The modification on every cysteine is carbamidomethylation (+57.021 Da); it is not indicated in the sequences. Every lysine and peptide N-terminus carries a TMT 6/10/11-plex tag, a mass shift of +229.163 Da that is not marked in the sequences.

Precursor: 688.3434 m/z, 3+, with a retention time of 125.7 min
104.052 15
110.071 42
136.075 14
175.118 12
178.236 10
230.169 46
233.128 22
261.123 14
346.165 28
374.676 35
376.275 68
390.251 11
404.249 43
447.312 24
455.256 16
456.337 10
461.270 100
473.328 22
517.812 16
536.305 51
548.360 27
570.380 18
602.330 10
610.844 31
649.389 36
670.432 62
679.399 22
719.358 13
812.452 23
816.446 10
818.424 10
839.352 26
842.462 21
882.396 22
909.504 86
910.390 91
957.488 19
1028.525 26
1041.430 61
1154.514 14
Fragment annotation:
- y1, 376.275
- y2, 536.305
- y3, 649.389
- y4, 812.452
- y5, 909.504
- y5 2+, 455.256
- b5, 839.352
- b6, 910.390
- b7, 1041.430
- b8, 1154.514
- a6, 882.396
- internal PY-CO, 233.128
- internal PY, 261.123
- immonium M, 104.052
- immonium Y, 136.075
- whole tag, 230.169
Peptide: DYNCGAMLPYICK - 99%
Mods: only the fixed ones | Share of listed intensity explained: 49% | Backbone bonds with an ion: 8 of 12 | Species: Felis catus | Neutral mass: 2062.008 Da | Residues whose order the peaks leave open: D1-G5

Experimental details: The sample was taken from Felis catus. Experimental condition: material: kidney cortex. Proteins were digested with trypsin. The spectra were recorded on Orbitrap Fusion Lumos.